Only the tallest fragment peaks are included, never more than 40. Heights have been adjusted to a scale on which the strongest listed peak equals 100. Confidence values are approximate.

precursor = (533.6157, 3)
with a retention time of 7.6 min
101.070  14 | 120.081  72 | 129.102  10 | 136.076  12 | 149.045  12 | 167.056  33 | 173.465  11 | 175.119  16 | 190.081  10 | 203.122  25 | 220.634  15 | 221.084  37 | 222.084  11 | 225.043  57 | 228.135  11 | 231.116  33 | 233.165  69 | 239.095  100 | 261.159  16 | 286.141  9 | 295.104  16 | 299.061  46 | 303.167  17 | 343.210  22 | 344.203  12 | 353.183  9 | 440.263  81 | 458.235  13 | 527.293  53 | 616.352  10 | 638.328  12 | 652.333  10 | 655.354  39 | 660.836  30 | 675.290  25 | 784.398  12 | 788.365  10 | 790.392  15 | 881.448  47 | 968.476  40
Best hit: FLQK[GG]SPEQSPPAR (99%)
Modifications: a diglycine remnant of ubiquitin on K4; Elemental formula: C70H111N21O22; Share of listed intensity explained: 51%; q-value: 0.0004; Protein match: Lysosomal cholesterol signaling protein (Gpr155, A2AWR3); Measured neutral mass: 1597.825 Da
Peak labels:
ion	m/z
y4	440.263
F immonium	120.081
a2	233.165
y5	527.293
y8	881.448
y9	968.476
y6	655.354
y11-H2O²⁺	660.836
y3	343.210
b2	261.159
y1	175.119
y4²⁺	220.634
Q immonium	101.070
int QK[GG]S	458.235
y6-NH3	638.328
y7	784.398
int SPPA	353.183

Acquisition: The sample comes from Mus musculus. Recorded for this sample: material: liver tissue; health: hepatocellular carcinoma. Digestion was done with trypsin. Fragmentation by HCD; spectra measured on Orbitrap Fusion.